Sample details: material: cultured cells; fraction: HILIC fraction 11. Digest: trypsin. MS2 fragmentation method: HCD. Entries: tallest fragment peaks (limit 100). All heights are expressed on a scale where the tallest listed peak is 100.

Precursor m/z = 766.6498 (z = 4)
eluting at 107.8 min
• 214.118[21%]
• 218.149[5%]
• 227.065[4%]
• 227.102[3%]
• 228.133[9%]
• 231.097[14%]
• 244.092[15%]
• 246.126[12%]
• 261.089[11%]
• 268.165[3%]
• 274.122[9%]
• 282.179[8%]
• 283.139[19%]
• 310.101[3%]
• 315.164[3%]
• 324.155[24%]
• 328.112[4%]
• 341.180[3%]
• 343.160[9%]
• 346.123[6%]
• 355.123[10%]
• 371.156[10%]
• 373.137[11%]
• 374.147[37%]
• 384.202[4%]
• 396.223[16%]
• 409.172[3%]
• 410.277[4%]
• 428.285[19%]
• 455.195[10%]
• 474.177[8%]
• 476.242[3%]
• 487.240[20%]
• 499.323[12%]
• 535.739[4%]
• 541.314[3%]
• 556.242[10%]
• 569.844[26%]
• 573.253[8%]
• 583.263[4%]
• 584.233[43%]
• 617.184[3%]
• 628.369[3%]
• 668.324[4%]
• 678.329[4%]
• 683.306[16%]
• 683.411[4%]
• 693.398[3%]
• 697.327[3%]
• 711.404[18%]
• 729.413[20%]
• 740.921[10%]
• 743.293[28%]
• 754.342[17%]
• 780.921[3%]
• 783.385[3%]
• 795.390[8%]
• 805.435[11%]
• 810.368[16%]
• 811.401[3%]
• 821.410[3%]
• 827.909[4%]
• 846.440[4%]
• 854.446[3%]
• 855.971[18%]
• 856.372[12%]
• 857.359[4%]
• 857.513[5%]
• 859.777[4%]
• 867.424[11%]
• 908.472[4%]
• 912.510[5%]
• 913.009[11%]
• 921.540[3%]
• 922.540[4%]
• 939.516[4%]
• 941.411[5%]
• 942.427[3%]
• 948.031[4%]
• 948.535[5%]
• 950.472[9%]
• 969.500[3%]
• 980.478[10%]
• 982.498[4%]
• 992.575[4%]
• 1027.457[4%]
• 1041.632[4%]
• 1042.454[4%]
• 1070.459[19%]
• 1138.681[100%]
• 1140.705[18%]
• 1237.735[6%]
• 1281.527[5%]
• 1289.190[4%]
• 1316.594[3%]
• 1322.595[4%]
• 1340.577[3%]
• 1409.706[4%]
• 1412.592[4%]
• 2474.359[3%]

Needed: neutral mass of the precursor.
In daltons, 3062.570, from (m/z − 1.00728) × 4.

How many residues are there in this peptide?
Its length is 28 residues.

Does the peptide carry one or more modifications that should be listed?
Yes, namely carbamidomethylation on C3.

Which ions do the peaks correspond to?
214.118 = b2, 218.149 = y2, 227.102 = int(PE), 228.133 = int(QV), 231.097 = int(TE), 244.092 = int(DQ), 246.126 = int(C(cam)L-CO), 261.089 = int(EM), 268.165 = int(VPA), 274.122 = int(C(cam)L), 282.179 = int(PAL), 324.155 = int(PPE), 328.112 = int(TED-H2O), 343.160 = int(DQV), 346.123 = int(TED), 355.123 = int(EDQ-H2O), 373.137 = int(EDQ), 374.147 = b3, 396.223 = int(QVPA), 410.277 = y4-H2O, 428.285 = y4, 455.195 = int(PPEM), 487.240 = b4, 499.323 = y5, 569.844 = y11++, 584.233 = int(PPEME), 628.369 = y6, 683.306 = int(PPEMEV), 683.411 = y13++, 711.404 = y7-H2O, 729.413 = y7, 740.921 = y14++, 805.435 = y15++, 810.368 = b7, 855.971 = y16++, 857.513 = y8, 859.777 = y24+++, 912.510 = y17++, 913.009 = y17++ isotope, 939.516 = y18-NH3++, 941.411 = b8, 948.031 = y18++, 948.535 = y18++ isotope, 1041.632 = y10, 1070.459 = b9, 1138.681 = y11, 1237.735 = y12, 1289.190 = y24++

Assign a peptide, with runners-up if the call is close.
NVC(cam)LPPEMEVALTEDQVPALKTEAPLAK (0.99)

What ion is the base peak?
m/z 1138.681 is y11: the last 11 residues (PALKTEAPLAK), charge 1+.